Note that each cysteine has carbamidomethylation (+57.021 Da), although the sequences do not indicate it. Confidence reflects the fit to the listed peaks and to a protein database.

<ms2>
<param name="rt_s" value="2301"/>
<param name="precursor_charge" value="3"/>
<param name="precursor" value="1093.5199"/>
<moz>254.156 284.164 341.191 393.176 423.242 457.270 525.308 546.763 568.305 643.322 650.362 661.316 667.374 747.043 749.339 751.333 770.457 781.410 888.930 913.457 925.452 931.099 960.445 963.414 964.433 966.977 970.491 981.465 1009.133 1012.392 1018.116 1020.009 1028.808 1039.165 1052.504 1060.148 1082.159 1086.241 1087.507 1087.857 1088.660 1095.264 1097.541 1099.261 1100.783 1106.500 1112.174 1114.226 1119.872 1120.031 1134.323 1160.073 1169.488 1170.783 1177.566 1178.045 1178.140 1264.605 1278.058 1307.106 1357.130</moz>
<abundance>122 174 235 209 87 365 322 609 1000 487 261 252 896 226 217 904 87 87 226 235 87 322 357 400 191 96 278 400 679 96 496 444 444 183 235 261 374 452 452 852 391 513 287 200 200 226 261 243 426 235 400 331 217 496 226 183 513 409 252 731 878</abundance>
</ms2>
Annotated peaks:
393.18: y3
568.31: b6
667.37: b7
751.33: y7
925.45: b9
963.41: y9
1009.13: y28 3+
1087.51: p-H2O 3+
1087.86: p-NH3 3+
1120.03: y21 2+
1264.61: b24 2+
Best candidate: GPVSQVVEEDNSVYNTAGIEVKPDFPGGMDK
Est. probability: 60%

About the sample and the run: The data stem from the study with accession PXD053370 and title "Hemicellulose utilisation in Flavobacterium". Organism: Flavobacterium sp. F52. Conditions of this sample: strain: DSM2064 (UW101); material: whole cells; medium: minimal A medium with glucose. Cleavage enzyme: trypsin. Measurements were performed with Orbitrap Fusion as the instrument.